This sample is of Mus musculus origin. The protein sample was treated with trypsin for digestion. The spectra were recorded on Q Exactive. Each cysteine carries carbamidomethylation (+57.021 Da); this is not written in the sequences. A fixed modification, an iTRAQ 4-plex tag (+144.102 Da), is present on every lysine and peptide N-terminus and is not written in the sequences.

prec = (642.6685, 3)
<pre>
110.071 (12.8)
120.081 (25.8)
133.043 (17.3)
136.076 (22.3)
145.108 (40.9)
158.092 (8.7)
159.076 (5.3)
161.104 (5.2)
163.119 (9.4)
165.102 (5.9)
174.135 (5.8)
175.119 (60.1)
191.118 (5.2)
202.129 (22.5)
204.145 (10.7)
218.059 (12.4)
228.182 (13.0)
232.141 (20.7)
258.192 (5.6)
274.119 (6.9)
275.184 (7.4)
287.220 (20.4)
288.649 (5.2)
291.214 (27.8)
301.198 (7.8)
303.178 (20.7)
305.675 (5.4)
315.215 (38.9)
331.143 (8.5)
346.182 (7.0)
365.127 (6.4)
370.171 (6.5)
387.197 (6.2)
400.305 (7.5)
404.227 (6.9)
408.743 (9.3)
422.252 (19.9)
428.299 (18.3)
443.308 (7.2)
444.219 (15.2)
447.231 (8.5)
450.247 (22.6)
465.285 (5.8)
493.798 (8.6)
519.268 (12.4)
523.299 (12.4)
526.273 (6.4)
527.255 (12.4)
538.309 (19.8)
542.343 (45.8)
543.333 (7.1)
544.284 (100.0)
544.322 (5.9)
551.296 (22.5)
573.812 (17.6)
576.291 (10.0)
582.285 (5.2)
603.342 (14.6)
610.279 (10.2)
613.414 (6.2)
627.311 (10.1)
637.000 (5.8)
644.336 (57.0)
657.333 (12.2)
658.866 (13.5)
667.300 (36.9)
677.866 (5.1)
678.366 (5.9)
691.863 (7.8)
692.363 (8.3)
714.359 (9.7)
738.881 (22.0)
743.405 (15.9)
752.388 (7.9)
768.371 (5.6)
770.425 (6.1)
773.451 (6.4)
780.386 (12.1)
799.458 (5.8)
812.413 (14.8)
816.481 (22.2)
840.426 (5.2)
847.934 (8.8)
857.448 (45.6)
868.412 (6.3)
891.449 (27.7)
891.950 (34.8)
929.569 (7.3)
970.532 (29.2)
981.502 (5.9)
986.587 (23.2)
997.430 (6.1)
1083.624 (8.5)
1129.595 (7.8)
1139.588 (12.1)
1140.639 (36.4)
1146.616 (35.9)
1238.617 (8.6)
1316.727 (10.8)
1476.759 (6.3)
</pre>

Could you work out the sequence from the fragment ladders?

Precursor (3+) at m/z 642.6685: neutral mass 1924.984 Da.

The y ladder begins at 19.018 (water plus a proton) and is read from the C-terminus:
y1 175.119: +156.101 = R
y3 346.182: +171.063 = maybe G + N; order not shown
y4 447.231: +101.049 = T
y5 544.284: +97.053 = P
y6 816.481: +272.197 = K(+144.10)
y7 929.569: +113.088 = L/I
y8 986.587: +57.018 = G
y9 1146.616: +160.029 = C(+57.02)
y11 1316.727: +170.111 = maybe A + V, or G + L/I; order not shown
y12 1476.759: +160.032 = C(+57.02)
Delta mass, final y ion to intact peptide (MH+): 449.23 = a gap of unknown composition

The b ions, taken from the N-terminus, build up from a proton (1.007):
b1 232.141: +231.134 = S with the terminal +144.10
b2 303.178: +71.037 = A
b3 450.247: +147.069 = F
b4 610.279: +160.032 = C(+57.02)
b5 667.300: +57.021 = G
b6 780.386: +113.086 = L/I
b8 997.430: +217.044 = maybe C(+57.02) + G; order not shown

So far the sequence reads SAFCGLCGLKPT{171.063}R, with masses in place of the unread parts. L is written for L/I.

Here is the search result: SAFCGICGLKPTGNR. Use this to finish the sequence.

The gap of 171.063 is GN, calculated 171.064.
Peptide mass: 1924.986 Da (calculated).

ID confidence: very high, 99%
Assigned peaks:
175.119: y1
346.182: y3
447.231: y4
544.284: y5
816.481: y6
408.743: y6 2+
929.569: y7
465.285: y7 2+
986.587: y8
493.798: y8 2+
1146.616: y9
573.812: y9 2+
1316.727: y11
658.866: y11 2+
1476.759: y12
738.881: y12 2+
812.413: y13 2+
847.934: y14 2+
232.141: b1
303.178: b2
450.247: b3
610.279: b4
667.300: b5
780.386: b6
997.430: b8
691.863: b10 2+
158.092: y1-NH3
526.273: y5-H2O
527.255: y5-NH3
799.458: y6-NH3
1129.595: y9-NH3
204.145: a1
275.184: a2
422.252: a3
582.285: a4
752.388: a6
637.000: parent-NH3 3+
159.076: internal TG
218.059: internal CG
331.143: internal CGI
365.127: internal FCG
370.171: internal PTGN
443.308: internal GLK
603.342: internal CGLK
120.081: F immonium
133.043: C(cam) immonium
145.108: cleaved tag
692.363: b10 2+ 13C